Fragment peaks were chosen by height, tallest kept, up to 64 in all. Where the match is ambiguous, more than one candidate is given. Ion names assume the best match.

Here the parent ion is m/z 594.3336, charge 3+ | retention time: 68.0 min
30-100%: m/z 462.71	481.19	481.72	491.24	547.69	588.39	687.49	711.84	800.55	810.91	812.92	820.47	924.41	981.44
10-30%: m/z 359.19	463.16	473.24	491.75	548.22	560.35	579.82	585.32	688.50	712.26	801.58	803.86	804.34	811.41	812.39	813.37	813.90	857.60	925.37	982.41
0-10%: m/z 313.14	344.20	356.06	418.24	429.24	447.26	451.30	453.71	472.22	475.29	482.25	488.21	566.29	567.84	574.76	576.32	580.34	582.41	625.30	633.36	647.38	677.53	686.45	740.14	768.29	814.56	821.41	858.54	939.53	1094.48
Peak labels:
- 359.19: y3 +PSR
- 488.21: y4 +E
- 625.30: y5 +H
- 313.14: y5++
- 924.41: y8 +PSD
- 462.71: y8++
- 981.44: y9 +G
- 491.24: y9++
- 1094.48: y10 +I
- 547.69: y10++
- 418.24: b1 +(+304.21)-I
- 475.29: b2 +G
- 588.39: b3 +L
- 687.49: b4 +V
- 800.55: b5 +I
- 857.60: b6 +G
- 647.38: b10++
- 711.84: b11++ +E
- 803.86: b13++ +PS
- 453.71: y8-H2O++
- 447.26: a2
- 560.35: a3
- 688.50: b4 isotope
- 801.58: b5 isotope
- 858.54: b6 isotope
- 925.37: y8 isotope
- 982.41: y9 isotope
Best hit: (+304.21)-IGLVIGPSDHEPSR 0.99
Monoisotopic mass: 1779.9804 Da
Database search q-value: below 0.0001
Protein's organism: Streptomyces formicae
Residues the ladder does not order: P7-D9, P12-S13

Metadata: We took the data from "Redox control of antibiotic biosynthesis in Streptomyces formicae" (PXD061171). Taxon: Streptomyces formicae. The sample: material: whole-cell biomass; medium: SFM agar; time: 5 days growth. The protein sample was treated with trypsin for digestion. Fragmentation by CID; spectra measured on Orbitrap Eclipse. Fragment m/z values are accurate only to about 0.5.